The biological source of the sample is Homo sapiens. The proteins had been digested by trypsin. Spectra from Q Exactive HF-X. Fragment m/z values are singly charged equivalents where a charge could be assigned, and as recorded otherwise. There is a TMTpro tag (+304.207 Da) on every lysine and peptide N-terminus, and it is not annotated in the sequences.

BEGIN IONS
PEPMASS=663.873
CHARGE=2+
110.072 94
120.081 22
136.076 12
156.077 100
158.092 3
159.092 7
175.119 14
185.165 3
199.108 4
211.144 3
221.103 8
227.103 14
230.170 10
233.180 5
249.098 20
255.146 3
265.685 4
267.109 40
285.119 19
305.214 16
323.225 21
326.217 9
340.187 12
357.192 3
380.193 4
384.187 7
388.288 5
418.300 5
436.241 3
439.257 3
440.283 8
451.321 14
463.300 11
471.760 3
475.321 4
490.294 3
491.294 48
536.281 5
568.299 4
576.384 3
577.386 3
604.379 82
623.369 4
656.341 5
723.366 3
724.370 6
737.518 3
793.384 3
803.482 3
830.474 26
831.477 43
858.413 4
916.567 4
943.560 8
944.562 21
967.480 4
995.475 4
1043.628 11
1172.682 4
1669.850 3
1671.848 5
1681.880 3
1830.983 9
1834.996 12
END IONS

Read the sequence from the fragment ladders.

A precursor at m/z 663.873 with charge 2+ means a neutral mass of 1325.731 Da.

Starting from water plus a proton (19.018), the y series reads from the C-terminus:
y1 156.077: +137.059 = H
y2 285.119: +129.042 = E
y3 384.187: +99.068 = V
y ion 723.366: +339.179 = an unread stretch
From: last y ion; to: whole peptide (MH+); difference: 603.37 = a mass that would fit L/I + W, after taking off the terminal +304.21

b ladder from the N-terminus, baseline proton = 1.007:
b1 491.294: +490.287 = W with the terminal +304.21
b2 604.379: +113.085 = L/I
b4 830.474: +226.095 = a mass that would fit E + P
b5 943.560: +113.086 = L/I
Final b -> MH+ less water: 365.17 = an unread stretch

So far the sequence reads WL[226.095 Da]LVEH, with masses in place of the unread parts. I and L are not distinguished.

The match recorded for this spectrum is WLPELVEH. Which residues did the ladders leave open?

226.095 Da is PE, whose residues add up to 226.095.
Its calculated mass is 1325.730 Da, and the precursor gives 1325.731.

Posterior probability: 0.99
Identified fragments: 156.077 -> y1, 110.072 -> immonium H, 604.379 -> b2, 491.294 -> b1, 267.109 -> y2-H2O, 830.474 -> b4, 285.119 -> y2, 305.214 -> tag ion, 227.103 -> internal-PE, 340.187 -> internal-LPE, 463.300 -> a1, 943.560 -> b5, 159.092 -> immonium W, 384.187 -> y3, 568.299 -> internal-PELVE, 199.108 -> internal-PE-CO, 439.257 -> internal-PELV, 576.384 -> a2, 723.366 -> y6, 211.144 -> internal-LP